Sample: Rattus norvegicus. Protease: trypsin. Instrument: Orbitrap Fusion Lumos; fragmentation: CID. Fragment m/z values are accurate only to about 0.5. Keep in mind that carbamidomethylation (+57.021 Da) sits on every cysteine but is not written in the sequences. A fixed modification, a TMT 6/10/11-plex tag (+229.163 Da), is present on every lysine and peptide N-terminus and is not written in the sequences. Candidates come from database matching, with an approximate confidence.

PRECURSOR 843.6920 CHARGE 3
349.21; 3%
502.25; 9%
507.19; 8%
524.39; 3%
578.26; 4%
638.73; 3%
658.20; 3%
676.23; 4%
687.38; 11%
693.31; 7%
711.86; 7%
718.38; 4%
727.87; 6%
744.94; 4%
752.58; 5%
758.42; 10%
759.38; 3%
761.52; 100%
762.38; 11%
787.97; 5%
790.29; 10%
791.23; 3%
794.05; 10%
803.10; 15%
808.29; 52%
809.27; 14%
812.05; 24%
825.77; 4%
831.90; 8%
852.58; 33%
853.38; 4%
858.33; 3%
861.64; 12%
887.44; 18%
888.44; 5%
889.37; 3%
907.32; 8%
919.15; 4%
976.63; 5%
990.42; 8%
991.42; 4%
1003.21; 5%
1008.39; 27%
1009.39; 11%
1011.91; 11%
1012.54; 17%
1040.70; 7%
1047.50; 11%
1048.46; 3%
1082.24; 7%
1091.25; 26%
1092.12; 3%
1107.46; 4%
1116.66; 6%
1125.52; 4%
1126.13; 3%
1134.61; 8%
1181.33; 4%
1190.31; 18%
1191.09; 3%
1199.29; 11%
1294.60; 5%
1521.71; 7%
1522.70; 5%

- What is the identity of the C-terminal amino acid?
  Asparagine [N].

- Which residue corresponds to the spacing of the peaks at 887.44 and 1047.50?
  The peaks are 160.06 apart, matching cysteine (C) with carbamidomethylation with residue mass 160.03.

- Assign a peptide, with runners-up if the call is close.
  NSAGQAECSCQVTVDDAGTSEN [0.99]

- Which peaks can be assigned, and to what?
  y3 349.21
b3 502.25
y5 507.19
y6 578.26
y7-NH3 676.23
b5 687.38
y7 693.31
b11²⁺ 711.86
b6 758.42
b6+i 759.38
b12²⁺ 761.52
y8-H2O 790.29
b13-H2O²⁺ 803.10
y8 808.29
y8+i 809.27
b13²⁺ 812.05
b14-H2O²⁺ 852.58
b14²⁺ 861.64
b7 887.44
b7+i 888.44
y9 907.32
b15²⁺ 919.15
b16²⁺ 976.63
y10-H2O 990.42
y10 1008.39
y10+i 1009.39
b17²⁺ 1011.91
b8 1047.50
b8+i 1048.46
b19²⁺ 1091.25
y11 1107.46
b20-H2O²⁺ 1125.52
b20²⁺ or b9 1134.61
b21²⁺ 1199.29
b10 1294.60
b12 1521.71
b12+i 1522.70

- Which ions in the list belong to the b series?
  b3, b5, b6, b7, b8, b10, b11, b12, b13, b14, b15, b16, b17, b19 and b21.

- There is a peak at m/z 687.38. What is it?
  m/z 687.38 is assigned as b5, that is, the first 5 residues (NSAGQ), charge 1+.

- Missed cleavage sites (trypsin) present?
  No missed cleavages.

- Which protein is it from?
  Myosin light chain kinase, smooth muscle (Mylk, D3ZFU9), residues 1217 to 1238.